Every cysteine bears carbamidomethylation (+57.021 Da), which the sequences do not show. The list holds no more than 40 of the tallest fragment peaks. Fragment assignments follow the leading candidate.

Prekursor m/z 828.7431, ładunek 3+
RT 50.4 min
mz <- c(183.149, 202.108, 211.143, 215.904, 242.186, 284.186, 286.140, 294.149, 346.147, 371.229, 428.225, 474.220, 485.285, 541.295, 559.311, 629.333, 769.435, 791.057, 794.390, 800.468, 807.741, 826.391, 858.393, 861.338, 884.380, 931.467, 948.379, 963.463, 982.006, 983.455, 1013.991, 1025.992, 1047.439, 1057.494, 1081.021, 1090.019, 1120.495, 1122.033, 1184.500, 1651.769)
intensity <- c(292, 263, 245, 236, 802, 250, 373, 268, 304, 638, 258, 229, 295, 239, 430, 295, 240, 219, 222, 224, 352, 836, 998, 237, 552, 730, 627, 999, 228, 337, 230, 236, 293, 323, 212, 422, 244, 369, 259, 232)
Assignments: internal-PL-CO 183.149; internal-PL 211.143; b_2 242.186; internal-STP 286.140; y_2 294.149; b_3 371.229; b_5-H2O 541.295; b_5 559.311; b_7 769.435; y_15-CH4SO++ 826.391; y_15++ 858.393; y_7 861.338; y_8-CH4SO 884.380; y_17-CH4SO++ 931.467; y_8 948.379; y_17++ 963.463; y_9-CH4SO 983.455; y_18++ 1013.991; y_9 1047.439; y_19++ 1057.494; y_20-CH4SO++ 1090.019; y_20++ 1122.033; y_10 1184.500; y_15-CH4SO 1651.769
Peptide call: LKESTPLPISAYHVSGEYAM(ox)M(ox)K (probable, 90%)
Monoisotopic mass: 2483.2076 Da | Error: -0.1 ppm | Explained intensity: 73% | Source protein: Delta-aminolevulinic acid dehydratase (ALAD, D8LEC7) | Residues: 344-365 | Stretches of unproven order: L1-K2, P6-L7, P8-Y12, G16-M20, M21-K22

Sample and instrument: The origin of the sample is Ectocarpus siliculosus. Conditions of this sample: strain: Ec32; material: histones from isolated nuclei; extract: acid-extracted histones, SDS-PAGE gel band, protease digest. The digesting enzyme was trypsin. Run on Q Exactive HF-X, fragmented with HCD.